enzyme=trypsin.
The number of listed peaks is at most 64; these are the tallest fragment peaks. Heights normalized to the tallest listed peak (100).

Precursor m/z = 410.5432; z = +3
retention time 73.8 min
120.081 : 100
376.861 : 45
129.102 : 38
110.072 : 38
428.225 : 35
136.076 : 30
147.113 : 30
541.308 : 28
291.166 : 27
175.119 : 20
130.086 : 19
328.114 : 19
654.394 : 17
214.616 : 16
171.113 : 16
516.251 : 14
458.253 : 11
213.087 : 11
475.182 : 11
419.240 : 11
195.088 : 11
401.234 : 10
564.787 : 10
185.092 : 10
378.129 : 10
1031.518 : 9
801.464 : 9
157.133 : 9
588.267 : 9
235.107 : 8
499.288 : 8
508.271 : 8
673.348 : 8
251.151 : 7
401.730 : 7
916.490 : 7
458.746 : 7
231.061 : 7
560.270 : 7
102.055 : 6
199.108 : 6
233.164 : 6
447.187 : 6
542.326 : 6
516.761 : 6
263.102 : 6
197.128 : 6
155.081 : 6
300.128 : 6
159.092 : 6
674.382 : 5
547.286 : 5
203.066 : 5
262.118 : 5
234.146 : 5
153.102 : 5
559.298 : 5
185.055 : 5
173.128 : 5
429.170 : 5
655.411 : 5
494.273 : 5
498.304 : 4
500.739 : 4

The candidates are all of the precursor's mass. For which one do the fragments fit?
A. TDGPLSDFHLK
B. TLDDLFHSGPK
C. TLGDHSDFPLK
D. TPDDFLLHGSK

Result: D, TPDDFLLHGSK.

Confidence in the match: near certain, 99%
Fragment ions:
120.08: F immonium
376.86: y(10) 3+
129.10: y(1)-H2O
110.07: H immonium
428.23: y(4)
147.11: y(1)
541.31: y(5)
291.17: y(3)
130.09: y(1)-NH3
328.11: int PDD
654.39: y(6)
214.62: y(4) 2+
171.11: a(2)
213.09: int PD
475.18: int PDDF
195.09: int HG
401.23: y(7) 2+
564.79: y(10) 2+
185.09: int PD-CO
378.13: int DDF
1031.52: y(9)
801.46: y(7)
588.27: int PDDFL
235.11: int DF-CO
251.15: int LH
916.49: y(8)
458.75: y(8) 2+
231.06: int DD
199.11: b(2)
263.10: int DF
203.07: int DD-CO
234.15: y(2)